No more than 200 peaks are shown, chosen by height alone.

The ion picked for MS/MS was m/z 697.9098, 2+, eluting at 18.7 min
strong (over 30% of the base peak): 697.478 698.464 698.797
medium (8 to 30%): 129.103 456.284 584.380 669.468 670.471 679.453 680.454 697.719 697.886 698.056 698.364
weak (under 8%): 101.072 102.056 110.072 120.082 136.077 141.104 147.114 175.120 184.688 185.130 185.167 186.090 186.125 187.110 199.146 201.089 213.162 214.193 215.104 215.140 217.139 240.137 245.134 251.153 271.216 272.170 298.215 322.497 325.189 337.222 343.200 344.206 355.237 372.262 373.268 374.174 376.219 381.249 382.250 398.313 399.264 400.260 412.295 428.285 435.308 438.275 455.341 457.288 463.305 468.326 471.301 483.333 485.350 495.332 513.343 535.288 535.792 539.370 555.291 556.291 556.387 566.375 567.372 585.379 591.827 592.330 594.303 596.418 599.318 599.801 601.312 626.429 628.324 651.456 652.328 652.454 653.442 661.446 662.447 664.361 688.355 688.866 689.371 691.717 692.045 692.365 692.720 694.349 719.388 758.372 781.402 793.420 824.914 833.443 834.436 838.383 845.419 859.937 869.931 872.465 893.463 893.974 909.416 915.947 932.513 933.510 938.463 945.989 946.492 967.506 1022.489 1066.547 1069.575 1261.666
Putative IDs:
1. VLLHVNTELTQK - 90%
Modified residues: none
Chemical formula: C62H107N17O19
Theoretical neutral mass: 1393.7929 Da
Mass error: +8.7 ppm
Share of listed intensity explained: 11%
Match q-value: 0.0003
From protein: chorismate mutase (DEACI_2585, A0A8S0XY28)
Residues: 89-100
Taxon: Acididesulfobacillus acetoxydans
Precursor neutral mass: 1393.805 Da
Order taken from the database: V1-L2, T7-L9, T10-Q11
Identified fragments: immonium Q (101.072); immonium E (102.056); immonium H (110.072); y1-H2O (129.103); y1 (147.114); a2 (185.167); b2 (213.162); y3 (376.219); a4 (435.308); b4 (463.305); y4-H2O (471.301); y9++ (535.288); y9++ 13C (535.792); y10++ (591.827); y5-NH3 (601.312); y6 (719.388); y7 (833.443); y8 (932.513); y8 13C (933.510); y9 (1069.575)

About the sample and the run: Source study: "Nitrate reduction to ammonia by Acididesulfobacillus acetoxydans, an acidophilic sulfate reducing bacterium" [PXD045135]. The biological source of the sample is Acididesulfobacillus acetoxydans. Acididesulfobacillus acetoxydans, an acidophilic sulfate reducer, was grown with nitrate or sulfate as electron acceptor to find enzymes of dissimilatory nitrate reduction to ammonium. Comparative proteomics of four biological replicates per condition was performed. Conditions of this sample: strain: DSM 29876; material: cells; medium: anoxic basal medium with glycerol and yeast extract; time: mid-exponential phase; treatment: nitrate as electron acceptor (20 mM nitrate). The sample was digested using trypsin. Setup: Orbitrap Exploris 480, HCD.